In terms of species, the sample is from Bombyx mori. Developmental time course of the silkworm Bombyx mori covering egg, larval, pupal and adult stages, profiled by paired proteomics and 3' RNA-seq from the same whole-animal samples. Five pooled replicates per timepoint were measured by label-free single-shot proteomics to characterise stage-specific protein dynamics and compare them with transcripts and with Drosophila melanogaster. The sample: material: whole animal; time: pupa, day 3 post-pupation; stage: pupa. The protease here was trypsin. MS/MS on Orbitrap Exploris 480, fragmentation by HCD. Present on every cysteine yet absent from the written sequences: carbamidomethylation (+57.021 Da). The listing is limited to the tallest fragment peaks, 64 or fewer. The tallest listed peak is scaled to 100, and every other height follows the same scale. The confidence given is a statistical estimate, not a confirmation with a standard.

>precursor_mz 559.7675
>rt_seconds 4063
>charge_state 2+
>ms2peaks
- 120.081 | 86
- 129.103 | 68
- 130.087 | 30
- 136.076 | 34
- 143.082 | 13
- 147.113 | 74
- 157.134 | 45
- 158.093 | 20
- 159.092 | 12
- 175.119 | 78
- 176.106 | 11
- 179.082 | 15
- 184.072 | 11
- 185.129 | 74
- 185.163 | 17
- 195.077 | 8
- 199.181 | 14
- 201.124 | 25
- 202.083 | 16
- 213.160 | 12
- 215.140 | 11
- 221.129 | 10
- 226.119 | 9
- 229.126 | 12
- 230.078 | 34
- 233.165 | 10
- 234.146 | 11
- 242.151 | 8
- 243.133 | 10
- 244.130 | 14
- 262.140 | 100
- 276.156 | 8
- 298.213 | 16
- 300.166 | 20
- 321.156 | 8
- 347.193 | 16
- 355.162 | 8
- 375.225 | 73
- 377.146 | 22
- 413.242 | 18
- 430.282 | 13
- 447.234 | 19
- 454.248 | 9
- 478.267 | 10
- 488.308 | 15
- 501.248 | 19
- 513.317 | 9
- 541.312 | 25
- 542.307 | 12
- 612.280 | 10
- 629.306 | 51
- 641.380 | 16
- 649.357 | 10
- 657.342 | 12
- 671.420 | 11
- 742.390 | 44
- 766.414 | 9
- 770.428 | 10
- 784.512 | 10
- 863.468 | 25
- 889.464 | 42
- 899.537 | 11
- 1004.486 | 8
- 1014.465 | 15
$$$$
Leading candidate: NDFIQYYR
Certainty: 99%
PTMs: none
Formula: C52H71N13O15
Precursor error: +1.1 ppm
Share of listed intensity explained: 32%
Backbone bonds with an ion: 6 of 7
From protein: Exocyst complex component (A0A8R1WL34)
Taxon: Bombyx mori
Neutral mass: 1117.520 Da
Fragment annotation: y1 (175.119); y3 (501.248); y4 (629.306); y5 (742.390); y6 (889.464); y7 (1004.486); b2 (230.078); b3 (377.146); y1-NH3 (158.093); y2-NH3 (321.156); y4-NH3 (612.280); a2 (202.083); Imm-F (120.081); Imm-Y (136.076)